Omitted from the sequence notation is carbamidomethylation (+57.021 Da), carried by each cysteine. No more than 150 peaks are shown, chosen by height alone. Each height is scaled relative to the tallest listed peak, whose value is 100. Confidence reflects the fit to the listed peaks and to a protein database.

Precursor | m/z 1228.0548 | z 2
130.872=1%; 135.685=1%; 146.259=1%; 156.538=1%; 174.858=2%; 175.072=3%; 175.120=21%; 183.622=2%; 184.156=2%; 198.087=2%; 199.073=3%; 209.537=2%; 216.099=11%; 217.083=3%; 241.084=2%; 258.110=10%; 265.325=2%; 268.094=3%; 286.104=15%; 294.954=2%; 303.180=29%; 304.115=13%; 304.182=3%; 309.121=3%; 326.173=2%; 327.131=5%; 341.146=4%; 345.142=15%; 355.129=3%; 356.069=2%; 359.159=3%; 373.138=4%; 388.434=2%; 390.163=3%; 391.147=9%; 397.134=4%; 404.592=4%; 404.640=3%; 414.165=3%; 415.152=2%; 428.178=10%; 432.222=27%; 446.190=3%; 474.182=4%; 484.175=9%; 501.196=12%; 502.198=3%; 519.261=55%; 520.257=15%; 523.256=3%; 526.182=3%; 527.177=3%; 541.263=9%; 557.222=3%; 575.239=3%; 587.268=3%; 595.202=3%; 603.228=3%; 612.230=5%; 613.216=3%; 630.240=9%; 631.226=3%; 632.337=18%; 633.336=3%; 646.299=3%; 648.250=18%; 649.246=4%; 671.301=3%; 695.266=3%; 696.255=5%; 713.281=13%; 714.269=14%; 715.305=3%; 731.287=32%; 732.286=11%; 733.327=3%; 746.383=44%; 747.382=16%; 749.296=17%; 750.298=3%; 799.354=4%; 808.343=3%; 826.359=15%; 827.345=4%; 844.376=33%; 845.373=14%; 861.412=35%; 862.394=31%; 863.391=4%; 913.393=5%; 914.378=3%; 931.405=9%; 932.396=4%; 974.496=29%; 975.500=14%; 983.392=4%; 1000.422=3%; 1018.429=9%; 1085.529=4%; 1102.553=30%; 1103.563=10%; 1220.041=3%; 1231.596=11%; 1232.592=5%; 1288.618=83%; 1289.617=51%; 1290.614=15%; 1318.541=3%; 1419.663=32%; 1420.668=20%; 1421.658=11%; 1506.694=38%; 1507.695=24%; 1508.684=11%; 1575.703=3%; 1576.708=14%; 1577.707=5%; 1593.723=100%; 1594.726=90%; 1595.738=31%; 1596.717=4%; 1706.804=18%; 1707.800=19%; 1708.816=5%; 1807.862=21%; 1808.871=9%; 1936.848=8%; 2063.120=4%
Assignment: SSESQETISSMGEQLDNLSEQR - very strong
Monoisotopic mass: 2454.0816 Da | Precursor error: +5.5 ppm | Share of listed intensity explained: 82% | Protein match: Protein Mdm4 (MDM4, O15151) | Position in protein: 400-421 | Protein's organism: Homo sapiens | Residues the ladder does not order: Q5-E6
Identified fragments:
* 175.072 = b2
* 175.120 = y1
* 198.087 = internal SQ-H2O
* 199.073 = internal SE-H2O
* 216.099 = internal SQ
* 217.083 = internal SE
* 258.110 = internal QE
* 286.104 = b3-H2O
* 303.180 = y2
* 304.115 = b3
* 304.182 = y2+i
* 327.131 = internal ESQ-H2O
* 341.146 = internal QET-H2O
* 345.142 = internal ESQ
* 359.159 = internal QET
* 373.138 = b4-H2O
* 391.147 = b4
* 432.222 = y3
* 446.190 = internal SQET
* 474.182 = internal ESQE
* 501.196 = b5-H2O
* 502.198 = b5-H2O+i
* 519.261 = y4
* 630.240 = b6-H2O
* 631.226 = b6-NH3
* 632.337 = y5
* 633.336 = y5+i
* 648.250 = b6
* 731.287 = b7-H2O
* 732.286 = b7-H2O+i
* 746.383 = y6
* 747.382 = y6+i
* 749.296 = b7
* 750.298 = b7+i
* 844.376 = b8-H2O
* 845.373 = b8-H2O+i
* 861.412 = y7
* 862.394 = b8
* 863.391 = b8+i
* 931.405 = b9-H2O
* 932.396 = b9-NH3
* 974.496 = y8
* 975.500 = y8+i
* 1018.429 = b10-H2O
* 1085.529 = y9-NH3
* 1102.553 = y9
* 1103.563 = y9+i
* 1231.596 = y10
* 1232.592 = y10+i
* 1288.618 = y11
* 1289.617 = y11+i
* 1290.614 = y11+2i
* 1419.663 = y12
* 1420.668 = y12+i
* 1506.694 = y13
* 1507.695 = y13+i
* 1575.703 = y14-H2O
* 1593.723 = y14
* 1594.726 = y14+i
* 1595.738 = y14+2i
* 1706.804 = y15
* 1707.800 = y15+i
* 1708.816 = y15+2i
* 1807.862 = y16
* 1808.871 = y16+i
* 1936.848 = b18

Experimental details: Taxonomy: Homo sapiens. Fragmented using HCD.